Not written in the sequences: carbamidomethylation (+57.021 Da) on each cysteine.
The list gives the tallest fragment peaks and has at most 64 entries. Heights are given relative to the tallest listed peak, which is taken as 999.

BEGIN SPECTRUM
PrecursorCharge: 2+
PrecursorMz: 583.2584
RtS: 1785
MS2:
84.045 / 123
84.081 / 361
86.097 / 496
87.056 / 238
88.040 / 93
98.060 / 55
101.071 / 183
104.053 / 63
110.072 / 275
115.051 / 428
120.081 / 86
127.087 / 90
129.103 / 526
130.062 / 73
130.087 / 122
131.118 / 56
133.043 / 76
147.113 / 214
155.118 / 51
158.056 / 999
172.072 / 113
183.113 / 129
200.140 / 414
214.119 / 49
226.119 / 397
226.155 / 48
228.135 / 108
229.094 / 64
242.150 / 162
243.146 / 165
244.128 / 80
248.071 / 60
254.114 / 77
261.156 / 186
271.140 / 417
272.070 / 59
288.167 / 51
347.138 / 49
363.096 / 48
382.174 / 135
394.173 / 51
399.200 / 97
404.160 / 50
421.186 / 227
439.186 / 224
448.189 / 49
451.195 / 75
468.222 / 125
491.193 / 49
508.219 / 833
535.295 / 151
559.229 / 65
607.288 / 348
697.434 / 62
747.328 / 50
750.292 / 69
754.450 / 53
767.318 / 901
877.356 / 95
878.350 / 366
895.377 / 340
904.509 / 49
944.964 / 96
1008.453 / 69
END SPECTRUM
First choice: [+43.0058]-NIQCVSCNK, probability 99%
Elemental formula: C44H76N16O17S2
Monoisotopic mass: 1164.5016 Da
Intensity explained: 71%
Bond coverage: 8 of 8
Interpreted peaks: 147.11 y1, 261.16 y2, 421.19 y3, 508.22 y4, 607.29 y5, 767.32 y6, 895.38 y7, 448.19 y7++, 1008.45 y8, 158.06 b1, 271.14 b2, 399.20 b3, 559.23 b4, 129.10 y1-H2O, 130.09 y1-NH3, 244.13 y2-NH3, 404.16 y3-NH3, 491.19 y4-NH3, 750.29 y6-NH3, 878.35 y7-NH3, 439.19 y7-H2O++, 254.11 b2-NH3, 382.17 b3-NH3, 130.06 a1, 243.15 a2, 242.15 internal IQ, 248.07 internal SC, 347.14 internal CVS, 84.05 Imm-Q-NH3, 84.08 Imm-K-NH3, 86.10 Imm-L/I, 87.06 Imm-N, 101.07 Imm-Q, 133.04 Imm-C(cam)

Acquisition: The biological material was derived from Homo sapiens. Sample details: strain: U2OS; treatment: untreated; time: 0 h; extract: His10-SUMO-2 conjugate purification (denaturing). Cleavage enzyme: trypsin. Peptide fragmentation: HCD.